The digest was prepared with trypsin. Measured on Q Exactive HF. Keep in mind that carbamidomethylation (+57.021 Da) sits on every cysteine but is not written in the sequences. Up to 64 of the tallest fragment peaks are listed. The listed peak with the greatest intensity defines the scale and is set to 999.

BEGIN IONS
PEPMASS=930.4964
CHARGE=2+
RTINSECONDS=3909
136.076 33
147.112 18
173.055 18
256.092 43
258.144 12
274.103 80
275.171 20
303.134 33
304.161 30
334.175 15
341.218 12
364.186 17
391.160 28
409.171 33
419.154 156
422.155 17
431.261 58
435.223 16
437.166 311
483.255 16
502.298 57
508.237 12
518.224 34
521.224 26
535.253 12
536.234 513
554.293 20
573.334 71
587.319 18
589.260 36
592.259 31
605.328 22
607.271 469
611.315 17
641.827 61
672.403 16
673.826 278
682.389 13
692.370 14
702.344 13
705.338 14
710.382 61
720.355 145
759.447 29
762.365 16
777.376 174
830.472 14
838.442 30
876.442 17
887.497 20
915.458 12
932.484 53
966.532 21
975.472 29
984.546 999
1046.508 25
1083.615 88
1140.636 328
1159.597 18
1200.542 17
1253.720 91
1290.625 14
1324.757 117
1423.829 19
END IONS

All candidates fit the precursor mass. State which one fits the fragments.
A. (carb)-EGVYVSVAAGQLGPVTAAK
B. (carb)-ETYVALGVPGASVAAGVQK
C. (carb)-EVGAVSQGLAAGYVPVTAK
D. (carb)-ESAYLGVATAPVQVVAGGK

Choice B, (carb)-ETYVALGVPGASVAAGVQK. Ion matches (b and y): 4 for A, 22 for B, 2 for C and 5 for D.

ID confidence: 0.90
Peak labels: 984.546: y11; 536.234: b4; 607.271: b5; 1140.636: y13; 437.166: b3; 777.376: b7; 419.154: b3-H2O; 720.355: b6; 1324.757: y15; 1253.720: y14; 1083.615: y12; 274.103: b2; 573.334: y6; 431.261: y4; 502.298: y5; 256.092: b2-H2O; 589.260: b5-H2O; 518.224: b4-H2O; 136.076: imm Y; 409.171: a3; 966.532: y11-H2O; 275.171: y2; 887.497: y10; 1423.829: y16; 173.055: b1; 147.112: y1; 876.442: b8; 364.186: int(TYV); 672.403: y7; 435.223: int(TYVA); 483.255: int(PGASVA); 334.175: int(YVA); 830.472: y9; 702.344: b6-H2O; 508.237: a4; 258.144: y2-NH3; 341.218: int(VALG)